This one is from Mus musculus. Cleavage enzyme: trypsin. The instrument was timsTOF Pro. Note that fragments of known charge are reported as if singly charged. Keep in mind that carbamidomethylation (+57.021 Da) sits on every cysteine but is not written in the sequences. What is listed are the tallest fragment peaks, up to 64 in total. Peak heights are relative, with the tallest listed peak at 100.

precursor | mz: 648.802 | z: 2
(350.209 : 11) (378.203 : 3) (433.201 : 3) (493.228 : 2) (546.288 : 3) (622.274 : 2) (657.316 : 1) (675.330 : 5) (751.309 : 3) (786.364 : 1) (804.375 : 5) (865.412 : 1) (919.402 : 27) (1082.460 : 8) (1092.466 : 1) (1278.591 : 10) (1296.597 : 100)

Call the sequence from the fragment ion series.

The 2+ precursor at m/z 648.802 corresponds to a neutral mass of 1295.589 Da.

Start at 19.018 (water plus a proton) and follow the y series from the C-terminus:
y(n) 433.201: +414.183 = a gap (residues unknown)
y(n) 546.288: +113.087 = L/I
y(n) 675.330: +129.042 = E
y(n) 804.375: +129.045 = E
y(n) 919.402: +115.027 = D
y(n) 1082.460: +163.058 = Y
Beyond the last y ion, up to the whole peptide (MH+): 214.14 = a gap consistent with L/I + T

b series (read from the N-terminus; start 1.007, a proton):
b(n) 378.203: +377.196 = a gap (residues unknown)
b(n) 493.228: +115.025 = D
b(n) 622.274: +129.046 = E
b(n) 751.309: +129.035 = E

What the steps support is [gap 214.14]YDEEL[gap 414.183]; they leave the rest open. Any L could be I.

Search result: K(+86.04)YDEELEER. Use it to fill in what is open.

214.14 = K(+86.04) (calculated 214.132)
414.183 = EER (calculated 414.186)
Whole peptide: calculated 1295.588 Da, measured 1295.589.

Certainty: 0.90
Fragment annotation:
350.21  a(2)+
378.20  b(2)+
433.20  y(3)+
493.23  b(3)+
546.29  y(4)+
622.27  b(4)+
657.32  y(5)-H2O+
675.33  y(5)+
751.31  b(5)+
786.36  y(6)-H2O+
804.38  y(6)+
919.40  y(7)+
1082.46  y(8)+
1296.60  p+